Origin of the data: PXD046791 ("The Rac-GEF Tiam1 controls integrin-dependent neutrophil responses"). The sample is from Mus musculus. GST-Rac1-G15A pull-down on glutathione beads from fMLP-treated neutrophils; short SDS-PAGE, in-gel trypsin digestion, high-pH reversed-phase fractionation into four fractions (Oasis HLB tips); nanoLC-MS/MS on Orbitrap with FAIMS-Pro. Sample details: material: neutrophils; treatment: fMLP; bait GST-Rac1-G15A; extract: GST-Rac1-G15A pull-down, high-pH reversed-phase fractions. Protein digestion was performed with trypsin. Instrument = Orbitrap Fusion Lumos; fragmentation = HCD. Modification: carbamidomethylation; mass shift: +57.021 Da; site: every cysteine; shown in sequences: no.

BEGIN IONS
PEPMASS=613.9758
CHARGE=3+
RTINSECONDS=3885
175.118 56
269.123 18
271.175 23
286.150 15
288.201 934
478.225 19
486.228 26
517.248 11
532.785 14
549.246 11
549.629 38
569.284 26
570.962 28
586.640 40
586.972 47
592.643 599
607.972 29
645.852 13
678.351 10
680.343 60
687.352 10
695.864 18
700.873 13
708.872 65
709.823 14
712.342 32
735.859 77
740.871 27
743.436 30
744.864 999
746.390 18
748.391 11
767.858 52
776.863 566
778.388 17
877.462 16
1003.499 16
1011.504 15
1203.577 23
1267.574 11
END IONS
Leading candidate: ERAEISM(+15.99)LEGAVLDIR and a sodium ion in place of a proton (+21.982 Da), position not fixed by the fragments
How sure: 0.40
Alternative assignments: anything else (0.60)
Neutral mass: 1838.906 Da
Assignments: 175.118 y1; 288.201 y2; 743.436 y7; 570.962 y15+++; 286.150 b2; 486.228 b4; 549.246 b9++; 776.863 b14++; 271.175 y2-NH3; 569.284 y10-NH3++; 269.123 b2-NH3; 767.858 b14-H2O++; 592.643 parent-CH4SO+++; 607.972 parent-H2O+++